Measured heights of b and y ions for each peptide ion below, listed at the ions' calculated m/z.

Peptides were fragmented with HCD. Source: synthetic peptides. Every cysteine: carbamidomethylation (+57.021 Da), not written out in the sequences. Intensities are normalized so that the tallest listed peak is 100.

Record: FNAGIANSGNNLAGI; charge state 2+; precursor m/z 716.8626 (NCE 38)
132.102	64	y(1)
189.123	82	y(2)
260.160	20	y(3)
262.119	100	b(2)
333.156	39	b(3)
390.177	40	b(4)
503.261	20	b(5)
574.298	8	b(6)
775.373	8	b(8)
946.438	8	b(10)
1060.481	13	b(11)

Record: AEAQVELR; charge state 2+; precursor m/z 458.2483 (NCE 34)
175.119	18	y(1)
201.087	64	b(2)
272.124	6	b(3)
288.203	38	y(2)
322.690	2	y(5) 2+
417.246	28	y(3)
516.314	54	y(4)
644.373	35	y(5)
715.410	100	y(6)
844.452	7	y(7)

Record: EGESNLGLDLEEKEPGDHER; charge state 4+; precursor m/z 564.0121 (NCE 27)
175.119	1	y(1)
187.071	5	b(2)
221.114	2	y(3) 2+
304.162	1	y(2)
316.114	2	b(3)
355.664	28	y(6) 2+
366.172	1	y(9) 3+
409.186	2	y(10) 3+
441.220	4	y(3)
446.881	8	y(11) 3+
484.233	4	y(8) 2+
485.223	21	y(12) 3+
517.189	2	b(5)
522.918	18	y(13) 3+
541.925	100	y(14) 3+
548.755	11	y(9) 2+
556.247	1	y(4)
579.620	47	y(15) 3+
613.269	26	y(5)
617.634	9	y(16) 3+
646.645	11	y(17) 3+
669.818	17	y(11) 2+
687.294	3	b(7)
708.666	2	y(19) 3+
710.322	14	y(6)
727.331	39	y(12) 2+
783.873	9	y(13) 2+
812.384	36	y(14) 2+
839.364	3	y(7)
868.926	6	y(15) 2+
915.405	2	b(9)
969.464	1	y(17) 2+

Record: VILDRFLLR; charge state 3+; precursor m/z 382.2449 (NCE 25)
175.119	3	y(1)
213.160	4	b(2)
352.732	7	y(5) 2+
410.245	5	y(6) 2+
466.787	100	y(7) 2+
523.329	42	y(8) 2+
548.355	1	y(4)

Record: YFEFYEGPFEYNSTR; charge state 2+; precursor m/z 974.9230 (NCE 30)
175.119	4	y(1)
276.167	3	y(2)
311.139	53	b(2)
363.199	6	y(3)
440.182	54	b(3)
477.242	9	y(4)
507.238	2	y(8) 2+
535.749	2	y(9) 2+
587.250	12	b(4)
640.305	19	y(5)
681.802	2	y(11) 2+
750.313	3	b(5)
769.348	7	y(6)
879.356	2	b(6)
916.416	3	y(7)
1013.469	45	y(8)
1070.490	100	y(9)
1199.533	60	y(10)
1362.596	38	y(11)
1509.664	17	y(12)
1638.707	7	y(13)

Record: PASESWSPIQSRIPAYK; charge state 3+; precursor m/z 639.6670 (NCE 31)
147.113	24	y(1)
169.097	58	b(2)
256.129	20	b(3)
310.176	21	y(2)
381.213	2	y(3)
385.172	13	b(4)
478.266	30	y(4)
481.775	3	y(8) 2+
538.317	2	y(9) 2+
586.843	56	y(10) 2+
591.350	3	y(5)
630.359	50	y(11) 2+
658.283	4	b(6)
663.826	5	b(12) 2+
720.367	5	b(13) 2+
723.399	30	y(12) 2+
745.315	5	b(7)
747.451	2	y(6)
766.915	50	y(13) 2+
804.412	11	b(15) 2+
831.436	20	y(14) 2+
834.483	14	y(7)
874.952	100	y(15) 2+
885.944	2	b(16) 2+
910.471	60	y(16) 2+
962.542	19	y(8)
1075.626	7	y(9)
1172.679	44	y(10)
1259.711	16	y(11)
1439.728	3	b(13)
1532.822	2	y(13)

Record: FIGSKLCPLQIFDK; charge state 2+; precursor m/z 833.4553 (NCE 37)
147.113	65	y(1)
261.160	69	b(2)
262.140	89	y(2)
318.181	25	b(3)
403.715	2	b(7) 2+
405.213	12	b(4)
409.208	99	y(3)
522.292	53	y(4)
533.308	16	b(5)
567.305	4	y(9) 2+
631.352	9	y(10) 2+
646.392	28	b(6)
650.351	26	y(5)
703.379	6	y(12) 2+
760.403	6	b(13) 2+
763.435	9	y(6)
806.423	35	b(7)
860.488	100	y(7)
1016.560	18	b(9)
1020.518	52	y(8)
1133.602	30	y(9)
1144.618	18	b(10)
1257.702	4	b(11)
1261.697	9	y(10)
1405.751	28	y(12)

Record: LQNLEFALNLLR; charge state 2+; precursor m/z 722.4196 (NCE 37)
175.119	42	y(1)
242.150	78	b(2)
288.203	10	y(2)
356.193	48	b(3)
401.287	9	y(3)
469.277	5	b(4)
515.330	20	y(4)
628.414	28	y(5)
699.451	48	y(6)
846.520	100	y(7)
975.562	84	y(8)
1088.646	35	y(9)
1202.689	78	y(10)
1330.748	1	y(11)

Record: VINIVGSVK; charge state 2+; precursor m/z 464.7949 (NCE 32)
147.113	4	y(1)
213.160	22	b(2)
246.181	3	y(2)
327.203	18	b(3)
333.213	5	y(3)
390.235	22	y(4)
440.287	2	b(4)
489.303	32	y(5)
602.387	17	y(6)
716.430	100	y(7)
829.514	13	y(8)

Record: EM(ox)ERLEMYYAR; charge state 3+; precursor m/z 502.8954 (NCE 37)
175.119	58	y(1)
205.113	2	y(3) 2+
246.156	40	y(2)
277.085	2	b(2)
286.645	1	y(4) 2+
409.219	97	y(3)
551.279	10	y(8) 2+
562.229	2	b(4)
572.283	100	y(4)
615.800	22	y(9) 2+
675.313	4	b(5)
689.318	4	y(10) 2+
703.323	36	y(5)
804.356	7	b(6)
832.366	9	y(6)
935.396	2	b(7)
945.450	4	y(7)

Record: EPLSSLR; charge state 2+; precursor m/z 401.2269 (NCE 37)
175.119	38	y(1)
288.203	11	y(2)
336.706	1	y(6) 2+
375.235	29	y(3)
462.267	100	y(4)
575.351	59	y(5)
672.404	2	y(6)

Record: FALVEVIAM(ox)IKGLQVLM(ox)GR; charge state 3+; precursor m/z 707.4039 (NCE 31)
175.119	16	y(1)
219.113	100	b(2)
232.140	3	y(2)
332.197	46	b(3)
379.176	3	y(3)
431.265	4	b(4)
445.250	2	y(8) 2+
492.260	7	y(4)
509.297	3	y(9) 2+
560.308	8	b(5)
591.328	3	y(5)
639.357	8	y(11) 2+
674.876	24	y(12) 2+
719.387	10	y(6)
731.418	24	y(13) 2+
772.460	3	b(7)
780.952	21	y(14) 2+
814.976	2	b(15) 2+
832.471	4	y(7)
845.473	31	y(15) 2+
889.492	40	y(8)
895.007	21	y(16) 2+
951.549	6	y(17) 2+
1017.587	18	y(9)
1130.671	7	y(10)
1277.707	3	y(11)

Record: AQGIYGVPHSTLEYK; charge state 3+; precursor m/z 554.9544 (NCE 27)
147.113	6	y(1)
200.103	65	b(2)
257.124	25	b(3)
310.176	26	y(2)
370.208	6	b(4)
439.219	9	y(3)
487.751	78	y(8) 2+
537.285	7	y(9) 2+
552.303	1	y(4)
565.796	25	y(10) 2+
647.327	82	y(11) 2+
653.350	3	y(5)
703.869	11	y(12) 2+
732.380	100	y(13) 2+
740.383	12	y(6)
877.441	6	y(7)
974.494	97	y(8)
1073.563	2	y(9)
1130.584	9	y(10)
1293.647	4	y(11)

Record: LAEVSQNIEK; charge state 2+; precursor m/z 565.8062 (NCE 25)
147.113	11	y(1)
185.128	90	b(2)
276.155	12	y(2)
314.171	62	b(3)
359.690	7	y(6) 2+
389.239	5	y(3)
409.224	2	y(7) 2+
413.239	17	b(4)
473.746	13	y(8) 2+
500.271	3	b(5)
503.282	12	y(4)
509.264	8	y(9) 2+
628.330	1	b(6)
631.341	14	y(5)
718.373	100	y(6)
742.373	2	b(7)
817.441	62	y(7)
855.457	3	b(8)
946.484	91	y(8)
984.500	3	b(9)
1017.521	32	y(9)